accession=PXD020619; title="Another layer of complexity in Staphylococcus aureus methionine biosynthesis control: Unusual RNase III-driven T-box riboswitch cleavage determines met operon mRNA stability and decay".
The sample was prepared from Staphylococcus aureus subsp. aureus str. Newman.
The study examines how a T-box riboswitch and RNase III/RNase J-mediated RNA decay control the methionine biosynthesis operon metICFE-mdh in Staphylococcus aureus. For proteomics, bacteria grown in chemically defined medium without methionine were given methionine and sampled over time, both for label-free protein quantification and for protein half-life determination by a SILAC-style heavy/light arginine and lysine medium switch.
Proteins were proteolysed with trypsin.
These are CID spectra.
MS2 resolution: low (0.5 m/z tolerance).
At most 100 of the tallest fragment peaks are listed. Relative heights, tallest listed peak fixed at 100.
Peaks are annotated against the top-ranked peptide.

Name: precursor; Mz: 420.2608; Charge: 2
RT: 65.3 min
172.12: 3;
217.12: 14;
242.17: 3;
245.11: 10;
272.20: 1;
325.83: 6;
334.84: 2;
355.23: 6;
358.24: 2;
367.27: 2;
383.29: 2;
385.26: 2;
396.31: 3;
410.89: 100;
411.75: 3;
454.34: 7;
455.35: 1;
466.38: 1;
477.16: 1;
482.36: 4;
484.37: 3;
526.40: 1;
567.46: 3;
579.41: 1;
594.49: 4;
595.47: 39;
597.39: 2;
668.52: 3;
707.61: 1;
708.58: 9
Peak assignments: 383.29 is y3, 482.36 is y4, 595.47 is y5, 708.58 is y6, 245.11 is b2, 358.24 is b3, 217.12 is a2, 410.89 is p-H2O++
Call: MLLVVEK[+8.0142], high
Modifications: a heavy SILAC label on K7
Error: -0.8 ppm
Bonds covered: 4 of 6
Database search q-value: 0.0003
From protein: Phosphoribosylformylglycinamidine synthase subunit PurL (purL, A6QFS7)
Neutral mass: 838.507 Da